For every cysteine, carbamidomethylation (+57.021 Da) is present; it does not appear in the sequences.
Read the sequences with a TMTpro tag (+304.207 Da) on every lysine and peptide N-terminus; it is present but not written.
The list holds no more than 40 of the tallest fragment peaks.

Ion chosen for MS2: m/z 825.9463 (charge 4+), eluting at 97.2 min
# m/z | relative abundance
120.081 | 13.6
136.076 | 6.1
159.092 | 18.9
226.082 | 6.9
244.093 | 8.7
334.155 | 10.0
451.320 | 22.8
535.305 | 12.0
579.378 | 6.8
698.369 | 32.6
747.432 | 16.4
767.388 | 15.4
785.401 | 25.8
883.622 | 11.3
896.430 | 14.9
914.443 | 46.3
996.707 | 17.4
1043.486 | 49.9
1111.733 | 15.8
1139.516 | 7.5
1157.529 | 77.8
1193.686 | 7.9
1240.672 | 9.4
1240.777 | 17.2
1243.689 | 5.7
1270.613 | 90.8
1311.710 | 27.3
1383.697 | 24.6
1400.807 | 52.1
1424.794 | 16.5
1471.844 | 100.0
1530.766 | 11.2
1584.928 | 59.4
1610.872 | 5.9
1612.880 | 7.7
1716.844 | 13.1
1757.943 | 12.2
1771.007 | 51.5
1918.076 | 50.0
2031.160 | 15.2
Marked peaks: 1471.844 [y7], 1270.613 [b8], 1157.529 [b7], 1584.928 [y8], 1400.807 [y6], 1771.007 [y9], 1918.076 [y10], 1043.486 [b6], 914.443 [b5], 698.369 [b3], 785.401 [b4], 1383.697 [b9], 451.320 [y1], 159.092 [Imm-W], 996.707 [y3], 1240.777 [y5], 1111.733 [y4], 767.388 [b4-H2O], 2031.160 [y11], 896.430 [b5-H2O], 120.081 [Imm-F], 1716.844 [b11], 535.305 [b2], 883.622 [y2], 1530.766 [b10], 334.155 [FW internal], 244.093 [EN internal], 1139.516 [b7-H2O], 226.082 [EN-H2O internal], 136.076 [Imm-Y]
Potential peptides:
1) TEYSEENLLFWLACEDLKK, confident, 99%
Modified residues: only the fixed ones; Elemental formula: C132[13C]21H237N27[15N]6O44S; Theoretical neutral mass: 3299.7570 Da; Precursor error: -0.3 ppm; Share of listed intensity explained: 89%; Source protein: Regulator of G-protein signaling 17 (Predicted), isoform CRA_a (Rgs17, A6KIP2); Location: 104-122; Protein's organism: Rattus norvegicus; Precursor neutral mass: 3299.756 Da

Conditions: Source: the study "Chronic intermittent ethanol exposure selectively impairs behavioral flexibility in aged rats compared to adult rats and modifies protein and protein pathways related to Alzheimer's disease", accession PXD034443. This one is from Rattus norvegicus. Conditions of this sample: material: hippocampus; time: aged (70 weeks old at start); tmt mix: ethanol gavage and water gavage rats; fraction: 4. The peptides result from digestion with trypsin. Instrument | Q Exactive HF.